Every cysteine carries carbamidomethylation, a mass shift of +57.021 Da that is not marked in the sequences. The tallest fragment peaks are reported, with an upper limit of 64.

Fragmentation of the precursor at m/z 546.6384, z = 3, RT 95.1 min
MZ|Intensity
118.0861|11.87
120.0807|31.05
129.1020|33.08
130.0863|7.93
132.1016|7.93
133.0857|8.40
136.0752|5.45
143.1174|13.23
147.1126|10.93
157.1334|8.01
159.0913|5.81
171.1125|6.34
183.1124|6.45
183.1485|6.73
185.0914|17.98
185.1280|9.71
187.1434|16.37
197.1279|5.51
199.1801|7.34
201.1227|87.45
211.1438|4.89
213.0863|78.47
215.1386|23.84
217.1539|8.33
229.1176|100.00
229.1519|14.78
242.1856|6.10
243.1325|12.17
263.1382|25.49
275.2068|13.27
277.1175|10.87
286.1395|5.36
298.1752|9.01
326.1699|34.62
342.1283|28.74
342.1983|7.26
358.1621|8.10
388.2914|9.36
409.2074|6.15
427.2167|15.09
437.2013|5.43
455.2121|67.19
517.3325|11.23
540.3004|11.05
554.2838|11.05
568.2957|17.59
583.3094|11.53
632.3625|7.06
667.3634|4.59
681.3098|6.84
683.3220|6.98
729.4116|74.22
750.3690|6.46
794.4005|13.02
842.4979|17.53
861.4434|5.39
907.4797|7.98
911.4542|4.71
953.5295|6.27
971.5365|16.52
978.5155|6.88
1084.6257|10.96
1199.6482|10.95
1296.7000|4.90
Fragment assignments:
y1 147.11
y2 275.21
y3 388.29
y4 517.33
y5 632.36
y6 729.41
y7 842.50
y8 971.54
y9 1084.63
y10 1199.65
y11 1296.70
b2 229.12
b3 342.20
b5 554.28
b6 667.36
y1-H2O 129.10
y1-NH3 130.09
y8-H2O 953.53
a2 201.12
int(IPD) 326.17
int(PDE) 342.13
int(DIE) 358.16
int(EIPD) 455.21
int(PDIEL) 568.30
int(PDELK) 583.31
Plausible peptides:
1. VEIPDIELPDELKK, probability 0.99
Mods: none; Calculated mass: 1636.8924 Da; Explained intensity: 57%; Bond coverage: 12 of 13; Protein: Titin isoform X1 (ttn.2, A0AC58GHF7); Residues: 28136-28149; Organism: Danio rerio; Residues whose order the peaks leave open: V1-E2

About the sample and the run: The sample material stems from Danio rerio. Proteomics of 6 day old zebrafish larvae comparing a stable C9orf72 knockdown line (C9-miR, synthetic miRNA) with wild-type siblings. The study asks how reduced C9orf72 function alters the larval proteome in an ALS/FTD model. Sample details: material: whole larvae; time: 6 days post fertilization. Proteins were cut into peptides with trypsin. Measurements were performed with Q Exactive as the instrument.